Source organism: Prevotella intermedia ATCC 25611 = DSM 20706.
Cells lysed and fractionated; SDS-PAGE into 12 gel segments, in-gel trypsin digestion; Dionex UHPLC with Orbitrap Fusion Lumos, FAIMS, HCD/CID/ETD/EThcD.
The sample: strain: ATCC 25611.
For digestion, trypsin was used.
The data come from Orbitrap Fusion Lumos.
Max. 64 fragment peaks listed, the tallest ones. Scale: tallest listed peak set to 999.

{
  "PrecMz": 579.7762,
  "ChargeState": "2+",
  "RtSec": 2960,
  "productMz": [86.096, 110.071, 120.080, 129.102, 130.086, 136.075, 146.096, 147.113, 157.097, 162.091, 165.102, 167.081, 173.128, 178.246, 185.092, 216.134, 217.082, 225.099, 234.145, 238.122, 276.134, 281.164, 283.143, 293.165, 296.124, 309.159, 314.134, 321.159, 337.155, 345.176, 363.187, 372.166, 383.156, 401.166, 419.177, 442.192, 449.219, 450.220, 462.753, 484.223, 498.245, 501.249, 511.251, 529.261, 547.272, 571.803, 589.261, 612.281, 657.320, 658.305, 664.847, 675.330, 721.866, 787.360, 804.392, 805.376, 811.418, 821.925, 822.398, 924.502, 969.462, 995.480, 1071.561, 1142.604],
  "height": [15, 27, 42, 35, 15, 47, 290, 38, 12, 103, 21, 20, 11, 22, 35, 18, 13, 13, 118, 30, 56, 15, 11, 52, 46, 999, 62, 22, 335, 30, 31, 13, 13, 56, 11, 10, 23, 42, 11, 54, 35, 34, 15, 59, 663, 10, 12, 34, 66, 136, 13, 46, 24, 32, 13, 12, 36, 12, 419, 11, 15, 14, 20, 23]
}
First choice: [+26.0157]-YFFQPSESK
Probability: 0.65
Measured neutral mass: 1157.538 Da
Fragment annotation: y1 (147.113), y2 (234.145), y3 (363.187), y4 (450.220), y5 (547.272), y6 (675.330), y7 (822.398), y8 (969.462), b2 (337.155), b3 (484.223), b4 (612.281), y1-H2O (129.102), y1-NH3 (130.086), y2-H2O (216.134), y3-H2O (345.176), y5-H2O (529.261), y6-H2O (657.320), y6-NH3 (658.305), y7-H2O (804.392), y7-NH3 (805.376), a1 (162.091), a2 (309.159), int PS-CO (157.097), int PS-H2O (167.081), int PS (185.092), int SE (217.082), int FQ (276.134), int PSE-H2O (296.124), int PSE (314.134), int PSES (401.166), int QPSE (442.192), F immonium (120.080), Y immonium (136.075)